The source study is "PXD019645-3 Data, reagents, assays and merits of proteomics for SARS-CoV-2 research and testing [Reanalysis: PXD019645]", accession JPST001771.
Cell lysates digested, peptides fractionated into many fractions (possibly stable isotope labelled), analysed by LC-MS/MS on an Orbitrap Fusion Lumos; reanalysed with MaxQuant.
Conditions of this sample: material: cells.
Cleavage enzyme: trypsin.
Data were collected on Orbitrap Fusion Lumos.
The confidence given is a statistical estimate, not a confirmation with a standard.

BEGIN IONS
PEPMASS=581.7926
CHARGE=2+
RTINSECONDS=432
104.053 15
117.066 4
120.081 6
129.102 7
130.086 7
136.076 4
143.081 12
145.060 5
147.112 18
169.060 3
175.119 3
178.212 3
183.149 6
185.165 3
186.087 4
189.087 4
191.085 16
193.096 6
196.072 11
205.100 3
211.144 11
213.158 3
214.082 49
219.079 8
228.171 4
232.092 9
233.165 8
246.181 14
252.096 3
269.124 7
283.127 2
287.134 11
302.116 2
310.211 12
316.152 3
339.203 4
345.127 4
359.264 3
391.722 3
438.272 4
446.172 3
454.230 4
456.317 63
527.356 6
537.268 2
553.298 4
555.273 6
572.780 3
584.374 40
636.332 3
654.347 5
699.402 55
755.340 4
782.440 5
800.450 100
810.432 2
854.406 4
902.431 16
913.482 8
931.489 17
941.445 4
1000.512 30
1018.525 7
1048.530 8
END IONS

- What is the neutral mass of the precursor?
  1161.571 Da, found by subtracting 1.00728 from the m/z and multiplying the difference by 2.

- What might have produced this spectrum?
  GSSMTDGAPLVK
Chance of being right: 99%
Other candidates: n/a

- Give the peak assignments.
  y(8) = 800.45; y(4) = 456.32; y(7) = 699.40; b(3)-H2O = 214.08; y(6) = 584.37; y(10)-H2O = 1000.51; y(1) = 147.11; y(9) = 931.49; int SM-CO = 191.09; imm. M = 104.05; y(2) = 246.18; int PLV = 310.21; int PL = 211.14; b(3) = 232.09; int SM = 219.08; y(9)-H2O = 913.48; y(1)-NH3 = 130.09; y(10) = 1018.53; y(1)-H2O = 129.10; y(5) = 527.36; int PL-CO = 183.15; y(8)-H2O = 782.44; b(2) = 145.06; a(2) = 117.07; int GAPL = 339.20; y(2)-H2O = 228.17; y(8)-H2O^2 = 391.72; y(3) = 359.26; prec-H2O^2 = 572.78; b(5)-H2O = 446.17; int LV-CO = 185.17; int LV = 213.16

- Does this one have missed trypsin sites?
  The peptide contains none.

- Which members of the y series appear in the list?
  y1, y2, y3, y4, y5, y6, y7, y8, y9 and y10.